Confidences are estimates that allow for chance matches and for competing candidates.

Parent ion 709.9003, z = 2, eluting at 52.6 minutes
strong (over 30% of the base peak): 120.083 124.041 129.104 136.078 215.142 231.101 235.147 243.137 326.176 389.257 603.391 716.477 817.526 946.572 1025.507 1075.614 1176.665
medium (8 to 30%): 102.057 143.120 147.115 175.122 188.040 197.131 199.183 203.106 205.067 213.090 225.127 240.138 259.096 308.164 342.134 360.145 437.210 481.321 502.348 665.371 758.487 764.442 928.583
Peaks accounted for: 175.122 [y1]; 389.257 [y3]; 603.391 [y5]; 716.477 [y6]; 817.526 [y7]; 946.572 [y8]; 1075.614 [y9]; 1176.665 [y10]; 243.137 [b2]; 225.127 [b2-18]; 326.176 [b3-18]; 102.057 [a1]; 215.142 [a2]; 203.106 [TE-28 internal]; 213.090 [TE-18 internal]; 231.101 [TE internal]; 259.096 [EE internal]; 342.134 [TEE-18 internal]; 360.145 [TEE internal]
Possible identities:
1) ELTEETLTLTIR (confident)
Theoretical neutral mass: 1417.7664 Da; Bonds covered: 8 of 11; Precursor neutral mass: 1417.786 Da; Residues the ladder does not order: E1-L2, T8-L9, T10-I11

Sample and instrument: Sample conditions: material: bacterial cells; medium: meat simulation medium; time: exponential growth phase. The digestion used trypsin. How were the spectra acquired? On Q Exactive HF-X, using HCD.